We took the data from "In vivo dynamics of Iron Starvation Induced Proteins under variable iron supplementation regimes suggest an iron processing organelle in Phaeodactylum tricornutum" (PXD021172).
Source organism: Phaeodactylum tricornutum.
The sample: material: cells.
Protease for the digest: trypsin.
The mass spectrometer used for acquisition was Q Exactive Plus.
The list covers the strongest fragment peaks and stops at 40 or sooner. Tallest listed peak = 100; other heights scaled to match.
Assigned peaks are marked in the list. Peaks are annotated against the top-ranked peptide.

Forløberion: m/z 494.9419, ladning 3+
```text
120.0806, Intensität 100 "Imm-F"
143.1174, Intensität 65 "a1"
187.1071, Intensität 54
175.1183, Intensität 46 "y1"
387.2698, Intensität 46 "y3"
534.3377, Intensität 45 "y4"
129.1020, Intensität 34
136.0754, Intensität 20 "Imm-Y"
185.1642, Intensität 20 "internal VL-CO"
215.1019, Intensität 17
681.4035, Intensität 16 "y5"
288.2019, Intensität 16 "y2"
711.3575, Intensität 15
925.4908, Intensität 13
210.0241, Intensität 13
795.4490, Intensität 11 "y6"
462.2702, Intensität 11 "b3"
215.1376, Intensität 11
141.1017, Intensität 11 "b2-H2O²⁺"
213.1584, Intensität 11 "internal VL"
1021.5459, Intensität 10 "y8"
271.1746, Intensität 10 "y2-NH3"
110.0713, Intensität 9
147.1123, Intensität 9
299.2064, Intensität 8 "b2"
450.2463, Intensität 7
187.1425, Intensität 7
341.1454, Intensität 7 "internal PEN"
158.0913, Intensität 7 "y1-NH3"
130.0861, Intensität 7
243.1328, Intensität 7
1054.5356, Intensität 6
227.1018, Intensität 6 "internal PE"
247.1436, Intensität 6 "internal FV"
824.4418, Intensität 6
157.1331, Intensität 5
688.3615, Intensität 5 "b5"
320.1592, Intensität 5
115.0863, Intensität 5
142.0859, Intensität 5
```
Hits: {"(cam)-IKYPENFFVLR": "moderate", "IK(cam)YPENFFVLR": "very low"}
Positional isomers that this scan does not fully resolve.